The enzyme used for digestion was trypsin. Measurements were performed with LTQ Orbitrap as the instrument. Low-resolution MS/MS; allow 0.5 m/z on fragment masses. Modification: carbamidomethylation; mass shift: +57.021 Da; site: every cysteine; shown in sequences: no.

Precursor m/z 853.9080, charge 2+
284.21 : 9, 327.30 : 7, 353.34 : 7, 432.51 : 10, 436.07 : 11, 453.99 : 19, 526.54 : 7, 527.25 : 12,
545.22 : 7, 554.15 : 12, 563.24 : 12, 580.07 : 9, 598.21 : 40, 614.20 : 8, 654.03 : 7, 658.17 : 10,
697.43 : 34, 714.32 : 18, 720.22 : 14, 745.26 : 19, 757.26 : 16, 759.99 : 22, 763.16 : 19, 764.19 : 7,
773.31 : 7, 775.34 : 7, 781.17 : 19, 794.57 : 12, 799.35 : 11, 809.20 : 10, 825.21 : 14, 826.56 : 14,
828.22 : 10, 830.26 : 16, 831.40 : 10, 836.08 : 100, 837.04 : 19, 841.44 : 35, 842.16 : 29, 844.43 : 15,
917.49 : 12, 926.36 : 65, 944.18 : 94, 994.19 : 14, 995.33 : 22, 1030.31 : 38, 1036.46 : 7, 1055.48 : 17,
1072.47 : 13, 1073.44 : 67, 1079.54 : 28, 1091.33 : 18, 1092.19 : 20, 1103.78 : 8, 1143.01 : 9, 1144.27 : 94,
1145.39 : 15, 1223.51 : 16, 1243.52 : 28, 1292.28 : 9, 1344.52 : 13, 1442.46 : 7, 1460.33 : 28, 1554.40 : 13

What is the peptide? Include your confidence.
TCTTVAFTQVNSEDK[+6.0201], probability 99%

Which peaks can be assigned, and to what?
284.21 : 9 ?, 327.30 : 7 ?, 353.34 : 7 ?, 432.51 : 10 ?, 436.07 : 11 a(4), 453.99 : 19 ?, 526.54 : 7 ?, 527.25 : 12 ?,
545.22 : 7 b(5)-H2O, 554.15 : 12 ?, 563.24 : 12 b(5), 580.07 : 9 ?, 598.21 : 40 y(5), 614.20 : 8 ?, 654.03 : 7 ?, 658.17 : 10 ?,
697.43 : 34 y(6), 714.32 : 18 y(13)-H2O^2, 720.22 : 14 ?, 745.26 : 19 ?, 757.26 : 16 ?, 759.99 : 22 ?, 763.16 : 19 ?, 764.19 : 7 ?,
773.31 : 7 ?, 775.34 : 7 ?, 781.17 : 19 b(7), 794.57 : 12 ?, 799.35 : 11 ?, 809.20 : 10 ?, 825.21 : 14 y(7), 826.56 : 14 ?,
828.22 : 10 ?, 830.26 : 16 ?, 831.40 : 10 ?, 836.08 : 100 ?, 837.04 : 19 ?, 841.44 : 35 ?, 842.16 : 29 ?, 844.43 : 15 ?,
917.49 : 12 ?, 926.36 : 65 y(8), 944.18 : 94 ?, 994.19 : 14 ?, 995.33 : 22 ?, 1030.31 : 38 ?, 1036.46 : 7 ?, 1055.48 : 17 y(9)-H2O,
1072.47 : 13 ?, 1073.44 : 67 y(9), 1079.54 : 28 ?, 1091.33 : 18 ?, 1092.19 : 20 ?, 1103.78 : 8 ?, 1143.01 : 9 ?, 1144.27 : 94 ?,
1145.39 : 15 ?, 1223.51 : 16 b(11), 1243.52 : 28 y(11), 1292.28 : 9 ?, 1344.52 : 13 y(12), 1442.46 : 7 ?, 1460.33 : 28 ?, 1554.40 : 13 ?

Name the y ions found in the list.
y5, y6, y7, y8, y9, y11 and y12.

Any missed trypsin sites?
Zero missed sites.